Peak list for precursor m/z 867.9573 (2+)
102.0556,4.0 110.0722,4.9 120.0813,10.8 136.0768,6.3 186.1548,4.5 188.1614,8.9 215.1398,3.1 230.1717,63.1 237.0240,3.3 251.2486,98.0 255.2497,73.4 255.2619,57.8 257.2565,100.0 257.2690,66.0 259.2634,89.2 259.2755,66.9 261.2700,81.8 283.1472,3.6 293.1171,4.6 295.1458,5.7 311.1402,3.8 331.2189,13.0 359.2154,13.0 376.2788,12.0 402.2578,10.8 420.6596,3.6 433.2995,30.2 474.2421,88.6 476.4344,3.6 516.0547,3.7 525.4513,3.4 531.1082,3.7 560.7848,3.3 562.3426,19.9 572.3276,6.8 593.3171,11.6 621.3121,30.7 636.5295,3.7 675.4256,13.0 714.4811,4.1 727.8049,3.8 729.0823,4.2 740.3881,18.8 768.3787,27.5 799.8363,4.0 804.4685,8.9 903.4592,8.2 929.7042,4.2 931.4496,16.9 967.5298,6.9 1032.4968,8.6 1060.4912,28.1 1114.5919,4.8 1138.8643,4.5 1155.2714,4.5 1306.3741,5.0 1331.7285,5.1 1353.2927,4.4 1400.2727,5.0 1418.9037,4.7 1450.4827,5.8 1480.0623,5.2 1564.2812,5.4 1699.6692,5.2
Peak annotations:
376.2788 y1 +K(tmt)
433.2995 y2 +G
562.3426 y3 +E
675.4256 y4 +I
804.4685 y5 +E
967.5298 y6 +Y
1114.5919 y7 +F
359.2154 b1 +(tmt)-E
474.2421 b2 +D
621.3121 b3 +F
768.3787 b4 +F
931.4496 b5 +Y
1060.4912 b6 +E
331.2189 a1
593.3171 a3
740.3881 a4
1032.4968 a6
102.0556 imm(E)
120.0813 imm(F)
136.0768 imm(Y)
230.1717 intact tag
Peptide: (tmt)-EDFFYEIEGK(tmt) (confidence 0.99)
Bonds covered: 9 of 9
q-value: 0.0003
Protein: Translationally-controlled tumor protein homolog (TCTP, G9G141)
Taxon: Mytilus galloprovincialis
Order taken from the database: none

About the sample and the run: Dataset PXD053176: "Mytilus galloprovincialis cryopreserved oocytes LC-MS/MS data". The sample is from Mytilus galloprovincialis. The sample: material: oocytes; multiplexed conditions: seawater control, DMSO 1.5 M, ethylene glycol 1.5 M, each cryoprotectant with flash freezing or monitored slow freezing; fraction: 3. Digestion was done with trypsin. Mass spectrometer: LTQ Orbitrap Elite.